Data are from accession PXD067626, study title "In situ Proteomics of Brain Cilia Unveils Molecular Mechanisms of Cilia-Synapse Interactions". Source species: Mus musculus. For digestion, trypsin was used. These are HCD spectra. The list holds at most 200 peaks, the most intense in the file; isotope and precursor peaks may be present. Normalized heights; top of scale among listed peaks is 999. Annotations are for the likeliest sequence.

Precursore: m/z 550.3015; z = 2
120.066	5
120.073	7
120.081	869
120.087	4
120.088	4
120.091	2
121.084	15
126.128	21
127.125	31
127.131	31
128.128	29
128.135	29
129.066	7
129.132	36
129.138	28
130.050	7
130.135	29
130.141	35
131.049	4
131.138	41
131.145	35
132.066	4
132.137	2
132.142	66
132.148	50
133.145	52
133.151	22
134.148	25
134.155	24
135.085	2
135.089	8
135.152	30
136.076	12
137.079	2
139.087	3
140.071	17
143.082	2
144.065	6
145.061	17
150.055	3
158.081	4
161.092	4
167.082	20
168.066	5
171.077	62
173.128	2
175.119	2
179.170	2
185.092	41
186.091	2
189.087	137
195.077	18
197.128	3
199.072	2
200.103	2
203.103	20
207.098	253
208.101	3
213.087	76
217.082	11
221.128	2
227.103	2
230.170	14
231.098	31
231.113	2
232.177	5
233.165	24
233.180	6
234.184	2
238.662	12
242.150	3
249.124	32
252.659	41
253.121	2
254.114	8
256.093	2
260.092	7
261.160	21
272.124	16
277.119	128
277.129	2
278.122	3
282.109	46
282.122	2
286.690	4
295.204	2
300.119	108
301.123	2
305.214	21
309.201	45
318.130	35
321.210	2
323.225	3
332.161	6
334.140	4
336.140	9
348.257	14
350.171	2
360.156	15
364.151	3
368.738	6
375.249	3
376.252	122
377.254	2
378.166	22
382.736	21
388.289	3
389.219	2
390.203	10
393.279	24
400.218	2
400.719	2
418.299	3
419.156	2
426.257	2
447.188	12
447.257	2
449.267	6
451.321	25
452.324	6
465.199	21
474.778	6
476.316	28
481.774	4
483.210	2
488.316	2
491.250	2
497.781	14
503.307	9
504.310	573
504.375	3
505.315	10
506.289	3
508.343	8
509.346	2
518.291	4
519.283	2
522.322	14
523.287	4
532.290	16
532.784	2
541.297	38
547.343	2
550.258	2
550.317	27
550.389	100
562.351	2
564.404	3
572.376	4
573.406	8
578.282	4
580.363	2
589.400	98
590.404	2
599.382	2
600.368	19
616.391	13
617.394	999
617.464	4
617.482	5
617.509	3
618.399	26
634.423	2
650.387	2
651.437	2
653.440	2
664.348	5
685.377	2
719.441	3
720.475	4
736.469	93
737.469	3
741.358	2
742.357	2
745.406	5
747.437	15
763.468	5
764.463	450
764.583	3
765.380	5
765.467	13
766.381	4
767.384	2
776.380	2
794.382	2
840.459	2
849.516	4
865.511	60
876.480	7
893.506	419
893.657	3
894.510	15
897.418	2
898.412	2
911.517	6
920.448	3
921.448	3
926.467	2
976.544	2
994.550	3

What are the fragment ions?
120.081 -> F immonium; 126.128 -> reporter; 127.125 -> reporter; 127.131 -> reporter; 128.128 -> reporter; 128.135 -> reporter; 129.132 -> reporter; 129.138 -> reporter; 130.135 -> reporter; 130.141 -> reporter; 131.138 -> reporter; 131.145 -> reporter; 132.137 -> reporter; 132.142 -> reporter; 132.148 -> reporter; 133.145 -> reporter; 133.151 -> reporter; 134.148 -> reporter; 134.155 -> reporter; 135.152 -> reporter; 189.087 -> y2-H2O; 203.103 -> internal ET-CO; 207.098 -> y2; 208.101 -> y2 M+1; 213.087 -> internal ET-H2O; 231.098 -> internal ET; 233.165 -> internal LF-CO; 242.150 -> internal QL; 249.124 -> internal FE-CO; 261.160 -> internal LF; 277.119 -> internal FE; 278.122 -> internal FE M+1; 305.214 -> tag ion; 318.130 -> y3-H2O; 336.140 -> y3; 348.257 -> a1; 360.156 -> internal FET-H2O; 376.252 -> b1; 377.254 -> b1 M+1; 378.166 -> internal FET; 389.219 -> internal QLF; 390.203 -> internal LFE; 465.199 -> y4-H2O; 476.316 -> a2; 483.210 -> y4; 491.250 -> internal LFET; 504.310 -> b2; 505.315 -> b2 M+1; 541.297 -> parent-H2O^2; 578.282 -> y5-H2O; 589.400 -> a3; 590.404 -> a3 M+1; 599.382 -> b3-H2O; 600.368 -> b3-NH3; 617.394 -> b3; 736.469 -> a4; 737.469 -> a4 M+1; 747.437 -> b4-NH3; 764.463 -> b4; 765.467 -> b4 M+1; 865.511 -> a5; 876.480 -> b5-NH3; 893.506 -> b5; 894.510 -> b5 M+1; 976.544 -> b6-H2O; 994.550 -> b6

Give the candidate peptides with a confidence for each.
[TMTpro]-AQLFETS
Posterior probability: 95%

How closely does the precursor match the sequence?
Expected m/z 550.3014; deviation +0.2 ppm.